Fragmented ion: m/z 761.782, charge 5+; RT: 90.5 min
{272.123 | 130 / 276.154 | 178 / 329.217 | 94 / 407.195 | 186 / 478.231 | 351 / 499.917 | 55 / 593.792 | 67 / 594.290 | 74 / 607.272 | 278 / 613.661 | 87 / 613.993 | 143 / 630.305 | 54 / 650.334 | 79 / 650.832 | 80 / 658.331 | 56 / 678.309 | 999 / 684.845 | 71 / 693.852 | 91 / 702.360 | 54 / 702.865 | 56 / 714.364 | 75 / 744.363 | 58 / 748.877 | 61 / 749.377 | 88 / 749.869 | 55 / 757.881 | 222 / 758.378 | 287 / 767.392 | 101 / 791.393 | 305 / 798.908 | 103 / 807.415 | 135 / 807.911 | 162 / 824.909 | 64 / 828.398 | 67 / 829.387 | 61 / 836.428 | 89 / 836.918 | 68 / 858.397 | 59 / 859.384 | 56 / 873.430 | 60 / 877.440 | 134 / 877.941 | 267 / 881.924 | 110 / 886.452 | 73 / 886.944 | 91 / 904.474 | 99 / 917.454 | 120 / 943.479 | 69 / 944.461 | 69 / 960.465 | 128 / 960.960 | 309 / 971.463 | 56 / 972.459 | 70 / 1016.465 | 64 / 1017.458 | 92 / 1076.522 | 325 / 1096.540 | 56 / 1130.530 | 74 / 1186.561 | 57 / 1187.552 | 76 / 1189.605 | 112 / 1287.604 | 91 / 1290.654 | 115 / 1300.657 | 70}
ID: LSKPC[Carbamidomethyl]QNKTEISQVGTISANN[Deamidated]DKTIGDLIAEAMEK
Match probability: 80%
Alternative assignments: LSKPC[Carbamidomethyl]QNKTEISQVGTISAN[Deamidated]NDKTIGDLIAEAMEK (confidence 15%)
Positional isomers that this scan does not fully resolve.
Protein: Chaperonin GroEL (groEL, A0A0K2G9S5)
Peak assignments under the best match:
  272.12 internal-AEA
  276.15 y2
  329.22 b3
  407.20 y3
  478.23 y4
  593.79 b10(2+)
  594.29 b10(2+)+i
  607.27 y5
  650.33 b11(2+)
  650.83 b11(2+)+i
  678.31 y6
  684.85 b12-18(2+)
  693.85 b12(2+)
  714.36 b6
  748.88 b13-18(2+)
  749.38 b13-18(2+)+i
  757.88 b13(2+)
  758.38 p-17(5+)
  767.39 y14(2+)
  791.39 y7
  798.91 b14-17(2+)
  807.42 b14(2+)
  807.91 b14(2+)+i
  824.91 y15(2+)
  828.40 b7
  877.44 b16-18(2+)
  877.94 b16-17(2+)
  881.92 y16(2+)
  886.45 b16(2+)
  904.47 y8
  960.96 y18(2+)
  1076.52 y10
  1096.54 y21(2+)
  1189.61 y11
  1290.65 y12

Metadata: Species: Nitrospira moscoviensis. Sample conditions: run type: fraction series; strain: M-1; genome: NZ_CP011801.1; material: cells; medium: NOB mineral salts medium with nitrite; setting: membrane bioreactor, steady state; extract: soluble protein fraction, high pH reversed-phase fractionated; fraction: high pH fraction 6. The peptides come from proteins digested with trypsin. The instrument was Q Exactive.